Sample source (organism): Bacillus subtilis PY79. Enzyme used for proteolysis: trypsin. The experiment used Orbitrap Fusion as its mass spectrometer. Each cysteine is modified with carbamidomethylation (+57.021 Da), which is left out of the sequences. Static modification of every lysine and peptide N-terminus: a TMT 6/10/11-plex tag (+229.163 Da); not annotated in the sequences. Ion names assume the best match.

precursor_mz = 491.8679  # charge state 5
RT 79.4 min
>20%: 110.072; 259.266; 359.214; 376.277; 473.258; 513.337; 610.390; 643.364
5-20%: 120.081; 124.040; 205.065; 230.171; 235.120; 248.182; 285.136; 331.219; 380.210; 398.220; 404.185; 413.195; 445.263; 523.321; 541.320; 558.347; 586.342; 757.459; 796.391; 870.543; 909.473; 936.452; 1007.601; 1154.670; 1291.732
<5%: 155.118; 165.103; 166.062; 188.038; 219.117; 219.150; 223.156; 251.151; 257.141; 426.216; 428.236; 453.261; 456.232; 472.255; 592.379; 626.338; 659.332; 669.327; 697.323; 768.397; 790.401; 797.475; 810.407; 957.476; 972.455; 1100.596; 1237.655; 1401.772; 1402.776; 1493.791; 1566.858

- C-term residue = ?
  That is lysine (K).

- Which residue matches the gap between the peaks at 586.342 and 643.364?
  The interval measures 57.022 and matches glycine (G), residue mass 57.021.

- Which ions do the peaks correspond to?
    376.28 y1 +K
  513.34 y2 +H
  610.39 y3 +P
  757.46 y4 +F
  870.54 y5 +L
  1007.60 y6 +H
  1154.67 y7 +F
  1291.73 y8 +H
  1566.86 y10 +FQ
  359.21 b1 +E
  473.26 b2 +N
  586.34 b3 +I
  643.36 b4 +G
  790.40 b5 +M(ox)
  592.38 y3-H2O
  1402.78 y9-NH3
  456.23 b2-NH3
  626.34 b4-NH3
  1100.60 b8-CH4SO
  1237.66 b9-CH4SO
  331.22 a1
  445.26 a2
  558.35 a3
  205.07 internal GM(ox)
  223.16 internal HL-CO
  235.12 internal PH
  251.15 internal HL
  257.14 internal HF-CO
  285.14 internal HF
  398.22 internal FHL
  413.20 internal FQH
  110.07 Imm-H
  120.08 Imm-F
  230.17 tag ion

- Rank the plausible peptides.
  * ENIGM(ox)VFQHFHLFPHK	very strong, 99%

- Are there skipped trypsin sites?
  None were missed.

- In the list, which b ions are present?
  b1, b2, b3, b4 and b5.